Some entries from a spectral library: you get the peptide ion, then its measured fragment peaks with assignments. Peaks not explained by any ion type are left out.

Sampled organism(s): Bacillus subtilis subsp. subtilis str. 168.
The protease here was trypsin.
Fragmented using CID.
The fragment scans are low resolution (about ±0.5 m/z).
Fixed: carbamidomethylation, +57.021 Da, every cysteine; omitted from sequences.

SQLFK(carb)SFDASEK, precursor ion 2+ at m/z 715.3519
- 216.1	17 [b2]
- 329.1	18 [b3]
- 363.3	13 [y3]
- 434.4	8 [y4]
- 476.3	19 [b4]
- 549.4	22 [y5]
- 607.8	47 [y10++]
- 629.5	15 [b5-H2O]
- 630.3	17 [b5-NH3]
- 647.4	23 [b5]
- 696.3	31 [y6]
- 783.4	100 [y7]
- 784.4	17 [y7 13C]
- 937.5	12 [y8-NH3]
- 954.6	43 [y8]
- 955.5	7 [y8 13C]
- 1101.5	59 [y9]
- 1102.6	8 [y9 13C]
- 1154.6	7 [b10]
- 1197.7	18 [y10-NH3]
- 1214.7	53 [y10]
- 1283.7	9 [b11]
Posterior probability: 90%